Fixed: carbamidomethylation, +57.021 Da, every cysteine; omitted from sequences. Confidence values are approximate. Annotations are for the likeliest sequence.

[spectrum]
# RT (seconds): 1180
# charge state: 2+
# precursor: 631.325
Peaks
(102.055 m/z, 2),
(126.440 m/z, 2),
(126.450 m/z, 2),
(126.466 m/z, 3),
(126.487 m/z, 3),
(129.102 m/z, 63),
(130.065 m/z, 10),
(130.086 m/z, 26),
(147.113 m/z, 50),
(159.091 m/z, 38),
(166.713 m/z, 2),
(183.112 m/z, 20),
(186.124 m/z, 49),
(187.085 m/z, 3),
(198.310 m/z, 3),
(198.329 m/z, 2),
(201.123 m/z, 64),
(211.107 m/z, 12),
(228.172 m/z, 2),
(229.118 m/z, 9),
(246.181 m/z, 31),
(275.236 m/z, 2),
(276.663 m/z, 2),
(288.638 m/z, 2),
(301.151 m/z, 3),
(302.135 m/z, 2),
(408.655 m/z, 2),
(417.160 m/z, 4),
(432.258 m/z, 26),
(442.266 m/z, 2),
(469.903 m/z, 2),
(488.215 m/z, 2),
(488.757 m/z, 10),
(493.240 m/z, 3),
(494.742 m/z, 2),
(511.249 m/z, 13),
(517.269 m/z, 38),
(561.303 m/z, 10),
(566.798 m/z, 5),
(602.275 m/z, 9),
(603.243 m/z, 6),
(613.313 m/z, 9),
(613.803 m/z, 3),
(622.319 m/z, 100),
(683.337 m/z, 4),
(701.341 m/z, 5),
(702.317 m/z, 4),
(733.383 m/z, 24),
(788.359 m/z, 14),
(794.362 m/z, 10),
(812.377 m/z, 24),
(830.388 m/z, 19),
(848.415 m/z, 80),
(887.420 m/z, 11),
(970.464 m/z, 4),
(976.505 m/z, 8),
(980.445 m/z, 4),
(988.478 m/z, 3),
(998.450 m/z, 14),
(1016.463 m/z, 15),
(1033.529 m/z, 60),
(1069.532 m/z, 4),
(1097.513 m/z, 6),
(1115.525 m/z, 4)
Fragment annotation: a(1) at 102.055, y(1)-H2O at 129.102, y(1)-NH3 at 130.086, y(1) at 147.113, imm(W) at 159.091, int. GK at 186.124, a(2) at 201.123, b(2)-H2O at 211.107, b(2) at 229.118, y(2) at 246.181, int. GKD at 301.151, int. TAE at 302.135, int. DTAE at 417.160, y(3) at 432.258, int. TAEW at 488.215, y(8)^2+ at 488.757, b(5)-H2O at 511.249, y(9)^2+ at 517.269, y(4) at 561.303, y(10)^2+ at 566.798, parent-H2O^2+ at 622.319, b(7)-H2O at 683.337, b(7) at 701.341, y(6) at 733.383, b(8)-H2O at 812.377, b(8) at 830.388, y(7) at 848.415, y(8) at 976.505, b(9)-H2O at 998.450, b(9) at 1016.463, y(9) at 1033.529, b(10)-H2O at 1097.513, b(10) at 1115.525
Potential peptides: {"EVGKDTAEWVK": "99%"}
Calculated monoisotopic mass: 1260.6350 Da
Bond coverage: 9 of 10
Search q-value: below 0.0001
Source protein: ABM domain-containing protein (SMACR_08212, A0A8S8ZF44)
Protein positions: 21-31
Organism: Sordaria macrospora
Observed mass: 1260.635 Da
Residues whose order the peaks leave open: T6-A7

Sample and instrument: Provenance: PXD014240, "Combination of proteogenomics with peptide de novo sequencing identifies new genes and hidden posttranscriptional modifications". Material from Sordaria macrospora was analysed. Cleavage enzyme: trypsin.